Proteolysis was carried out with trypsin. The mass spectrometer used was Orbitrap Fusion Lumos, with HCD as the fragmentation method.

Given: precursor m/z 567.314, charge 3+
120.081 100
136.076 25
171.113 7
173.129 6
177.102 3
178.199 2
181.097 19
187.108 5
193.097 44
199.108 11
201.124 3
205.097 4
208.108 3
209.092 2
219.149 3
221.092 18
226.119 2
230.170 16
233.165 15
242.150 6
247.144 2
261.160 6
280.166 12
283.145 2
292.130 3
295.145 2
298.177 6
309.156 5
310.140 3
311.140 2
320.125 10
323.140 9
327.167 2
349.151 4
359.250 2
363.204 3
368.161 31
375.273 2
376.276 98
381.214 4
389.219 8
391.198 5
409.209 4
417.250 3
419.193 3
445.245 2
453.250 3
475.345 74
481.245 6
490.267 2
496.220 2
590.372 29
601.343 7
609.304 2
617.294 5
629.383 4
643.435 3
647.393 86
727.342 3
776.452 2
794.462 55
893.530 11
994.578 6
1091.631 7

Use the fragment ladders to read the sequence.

Converting the precursor at m/z 567.314 (3+) to neutral mass gives 1698.920 Da.

y series, read from the C-terminus, beginning at water plus a proton (19.018):
y1 376.276: +357.258 = K(+229.16)
y2 475.345: +99.069 = V
y3 590.372: +115.027 = D
y4 647.393: +57.021 = G
y5 794.462: +147.069 = F
y6 893.530: +99.068 = V
y7 994.578: +101.048 = T
y8 1091.631: +97.053 = P
Gap from the last y ion to MH+: 608.30 = a gap (residues unknown)

b ladder, starting at 1.007 for a proton, read from the N-terminus:
b2 221.092: +220.085 = possibly G + Y (order not shown)
b3 368.161: +147.069 = F
b4 481.245: +113.084 = L/I
b5 609.304: +128.059 = Q

These steps get as far as {220.085}FLQPTVFGDVK[TMT6plex], leaving the gaps open. L = Leu or Ile.

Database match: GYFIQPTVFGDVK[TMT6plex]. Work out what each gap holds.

Gap 220.085 -> GY (220.085)
The peptide's calculated mass is 1698.918 Da.

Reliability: secure
Fragment ions: 376.276 is y1; 475.345 is y2; 590.372 is y3; 647.393 is y4; 794.462 is y5; 893.530 is y6; 994.578 is y7; 1091.631 is y8; 221.092 is b2; 368.161 is b3; 481.245 is b4; 609.304 is b5; 359.250 is y1-NH3; 629.383 is y4-H2O; 776.452 is y5-H2O; 389.219 is y5-NH3++; 601.343 is y9-H2O++; 193.097 is a2; 453.250 is a4; 171.113 is int PT-CO; 173.129 is int TV-CO; 177.102 is int FG-CO; 181.097 is int PT-H2O; 199.108 is int PT; 201.124 is int TV; 205.097 is int FG; 219.149 is int VF-CO; 226.119 is int QP; 233.165 is int FI-CO; 242.150 is int IQ; 247.144 is int VF; 261.160 is int FI; 280.166 is int PTV-H2O; 283.145 is int YF-CO; 298.177 is int PTV; 309.156 is int QPT-H2O; 311.140 is int YF; 320.125 is int FGD; 327.167 is int QPT; 419.193 is int VFGD; 445.245 is int PTVF; 617.294 is int PTVFGD; 120.081 is immonium F; 136.076 is immonium Y; 230.170 is intact tag